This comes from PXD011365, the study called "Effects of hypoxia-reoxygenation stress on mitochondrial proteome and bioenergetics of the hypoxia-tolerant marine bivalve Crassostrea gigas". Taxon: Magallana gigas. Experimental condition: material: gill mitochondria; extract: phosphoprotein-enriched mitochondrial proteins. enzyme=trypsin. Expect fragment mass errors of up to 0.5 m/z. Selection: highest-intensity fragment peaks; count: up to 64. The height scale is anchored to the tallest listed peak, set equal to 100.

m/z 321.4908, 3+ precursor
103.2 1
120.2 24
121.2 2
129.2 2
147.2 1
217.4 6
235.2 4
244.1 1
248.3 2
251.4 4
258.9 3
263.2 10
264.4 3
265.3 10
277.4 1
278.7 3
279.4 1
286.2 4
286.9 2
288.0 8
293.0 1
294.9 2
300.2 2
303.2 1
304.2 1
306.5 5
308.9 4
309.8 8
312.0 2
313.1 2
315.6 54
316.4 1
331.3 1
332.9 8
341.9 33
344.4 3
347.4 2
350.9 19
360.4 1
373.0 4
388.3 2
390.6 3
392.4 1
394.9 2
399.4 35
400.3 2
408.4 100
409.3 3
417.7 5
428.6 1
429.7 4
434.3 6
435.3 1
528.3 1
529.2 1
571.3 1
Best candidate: FDEHSVTK [very strong, 99%]
Protein's organism: Magallana gigas; Measured neutral mass: 961.451 Da
Marked peaks: imm F 120.2, a2 235.2, y2 248.3, b2 263.2, b4^2+ 265.3, y5^2+ 286.2, prec-H2O^3+ 315.6, y6-H2O^2+ 341.9, y6^2+ 350.9, y7-H2O^2+ or b7-H2O^2+ 399.4, y7^2+ 408.4, y4 434.3, y4 isotope 435.3